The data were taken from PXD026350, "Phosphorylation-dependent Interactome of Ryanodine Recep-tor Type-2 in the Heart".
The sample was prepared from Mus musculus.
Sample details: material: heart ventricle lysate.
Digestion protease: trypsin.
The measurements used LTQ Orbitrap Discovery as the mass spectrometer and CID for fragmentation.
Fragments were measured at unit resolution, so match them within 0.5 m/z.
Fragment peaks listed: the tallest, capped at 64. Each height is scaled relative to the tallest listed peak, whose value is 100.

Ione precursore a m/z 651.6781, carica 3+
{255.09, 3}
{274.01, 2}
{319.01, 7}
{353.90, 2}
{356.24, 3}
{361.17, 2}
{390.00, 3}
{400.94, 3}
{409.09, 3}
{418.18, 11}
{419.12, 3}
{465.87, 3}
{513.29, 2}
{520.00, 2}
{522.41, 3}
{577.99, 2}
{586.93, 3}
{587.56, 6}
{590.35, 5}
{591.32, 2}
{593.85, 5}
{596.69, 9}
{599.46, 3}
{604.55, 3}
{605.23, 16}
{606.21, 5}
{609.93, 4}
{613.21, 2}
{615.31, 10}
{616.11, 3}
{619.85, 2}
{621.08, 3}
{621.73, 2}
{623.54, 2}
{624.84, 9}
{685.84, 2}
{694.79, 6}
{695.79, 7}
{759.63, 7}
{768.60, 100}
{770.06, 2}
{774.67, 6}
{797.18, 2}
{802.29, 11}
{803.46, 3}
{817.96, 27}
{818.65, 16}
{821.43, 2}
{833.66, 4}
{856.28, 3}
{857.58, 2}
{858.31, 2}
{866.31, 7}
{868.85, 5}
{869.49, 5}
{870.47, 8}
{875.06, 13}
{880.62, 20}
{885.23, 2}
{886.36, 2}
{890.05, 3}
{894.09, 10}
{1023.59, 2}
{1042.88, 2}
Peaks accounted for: 802.29 is y7 | 465.87 is y8++ +K | 522.41 is y9++ +L | 586.93 is y10++ +E | 694.79 is y12++ +DT | 768.60 is y13++ +F | 817.96 is y14++ +V | 875.06 is y15++ +N | 319.01 is b2 +(cam)-M(ox)N | 418.18 is b3 +V | 605.23 is b10++ | 890.05 is b15++ | 615.31 is y5-NH3 | 419.12 is b3 iso1 | 803.46 is y7 iso1
Peptide matches: {"(cam)-M(ox)NVFDTELKGLSKIER": "highly likely"}
Precursor mass error: +4.5 ppm
Matched intensity: 51%
Bonds covered: 10 of 15
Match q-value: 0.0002
From protein: Sarcoplasmic/endoplasmic reticulum calcium ATPase 2 (Atp2a2, O55143)
Observed mass: 1952.012 Da